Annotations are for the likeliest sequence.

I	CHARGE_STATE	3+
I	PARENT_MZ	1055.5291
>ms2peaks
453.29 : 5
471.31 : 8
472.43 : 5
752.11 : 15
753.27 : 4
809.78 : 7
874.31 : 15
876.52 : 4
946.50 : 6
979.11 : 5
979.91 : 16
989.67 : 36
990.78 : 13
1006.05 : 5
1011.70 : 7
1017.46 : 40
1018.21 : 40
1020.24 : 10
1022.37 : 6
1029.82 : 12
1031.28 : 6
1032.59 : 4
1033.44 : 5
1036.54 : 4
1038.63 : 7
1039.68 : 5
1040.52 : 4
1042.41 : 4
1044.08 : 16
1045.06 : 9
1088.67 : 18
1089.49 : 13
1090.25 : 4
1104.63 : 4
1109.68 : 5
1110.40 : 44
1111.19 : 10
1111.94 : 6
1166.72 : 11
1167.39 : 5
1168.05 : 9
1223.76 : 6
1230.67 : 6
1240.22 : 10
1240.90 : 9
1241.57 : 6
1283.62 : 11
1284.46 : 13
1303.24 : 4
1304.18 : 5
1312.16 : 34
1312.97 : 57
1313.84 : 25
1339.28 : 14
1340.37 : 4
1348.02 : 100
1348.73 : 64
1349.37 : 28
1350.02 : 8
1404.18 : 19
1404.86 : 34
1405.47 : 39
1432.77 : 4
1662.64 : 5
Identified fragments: 876.52: y8; 989.67: y9 +L; 1104.63: y10 +D; 752.11: y13 2+ +RLE; 874.31: y15 2+ +ED; 1110.40: y19 2+; 1166.72: y20 2+ +L; 1240.22: y21 2+ +F; 1283.62: y22 2+ +S; 1312.16: y23 2+ +G; 1348.02: y24 2+ +A; 1404.18: y25 2+ +I; 1017.46: y27 3+ +NK; 471.31: b4; 946.50: b9; 1662.64: b15; 1031.28: b18 2+ +RLE; 1088.67: b19 2+ +D; 1303.24: y23-H2O 2+; 453.29: b4-H2O; 990.78: y9 iso1
Hits:
#1 DNKIAGSFLPFLDEDRLEDLGVSSLEER | secure
Mods: none; Formula: C138H218N36O49; Monoisotopic mass: 3163.5673 Da; Bond coverage: 13 of 27; From protein: Deoxynucleoside triphosphate triphosphohydrolase SAMHD1 (Samhd1, Q60710); Residues: 102-129; Observed mass: 3163.565 Da; Order taken from the database: N2-K3, P10-D13, E14-D15, R16-E18, G21-R28

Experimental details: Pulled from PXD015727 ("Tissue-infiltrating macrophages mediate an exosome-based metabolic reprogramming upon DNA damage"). The sample analysed here came from Mus musculus. The sample: run type: fraction series; material: bone marrow-derived macrophage conditioned medium; medium: serum-free medium; time: 24 hours culture; extract: SDS-PAGE gel slices, in-gel trypsin digest. The protease used was trypsin. Acquisition was done on LTQ Orbitrap. Expect fragment mass errors of up to 0.5 m/z.